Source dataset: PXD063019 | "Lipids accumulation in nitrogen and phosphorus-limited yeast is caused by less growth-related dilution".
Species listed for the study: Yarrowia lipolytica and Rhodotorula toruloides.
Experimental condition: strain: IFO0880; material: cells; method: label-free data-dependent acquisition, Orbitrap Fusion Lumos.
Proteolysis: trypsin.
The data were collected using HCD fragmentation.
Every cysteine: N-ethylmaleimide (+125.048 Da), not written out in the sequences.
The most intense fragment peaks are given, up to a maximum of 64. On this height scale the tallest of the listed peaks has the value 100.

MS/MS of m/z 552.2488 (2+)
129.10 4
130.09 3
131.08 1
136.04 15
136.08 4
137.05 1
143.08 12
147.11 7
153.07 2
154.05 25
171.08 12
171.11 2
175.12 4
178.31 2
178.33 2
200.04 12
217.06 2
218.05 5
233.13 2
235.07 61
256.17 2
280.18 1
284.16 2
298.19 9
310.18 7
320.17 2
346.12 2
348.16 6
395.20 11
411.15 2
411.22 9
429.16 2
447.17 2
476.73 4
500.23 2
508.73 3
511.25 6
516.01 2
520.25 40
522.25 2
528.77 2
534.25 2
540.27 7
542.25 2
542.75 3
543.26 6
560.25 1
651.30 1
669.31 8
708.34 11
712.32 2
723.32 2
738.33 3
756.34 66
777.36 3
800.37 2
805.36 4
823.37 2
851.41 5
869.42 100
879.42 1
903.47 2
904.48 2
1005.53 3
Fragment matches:
869.42,y7
756.34,y6
235.07,b2
520.25,precursor-CH4SO++
171.08,b2-CH4SO
411.22,y3
669.31,y5
540.27,y4
147.11,y1
310.18,y2
348.16,b3
851.41,y7-H2O
476.73,y8-CH4SO++
129.10,y1-H2O
136.08,Imm-Y
508.73,y8++
130.09,y1-NH3
738.33,y6-H2O
447.17,internal-SEET
284.16,b3-CH4SO
346.12,internal-SEE
522.25,y4-H2O
217.06,b2-H2O
500.23,b5-CH4SO
320.17,a3
651.30,y5-H2O
Match: SM[Oxidation]ISEETYK
Confidence in the match: high, 99%
Molecular formula: C46H74N10O19S
Matched intensity: 68%
Bond coverage: 8 of 8
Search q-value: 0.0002
Observed mass: 1102.483 Da
Termini: one end was not made by the enzyme
Residues whose order the peaks leave open: none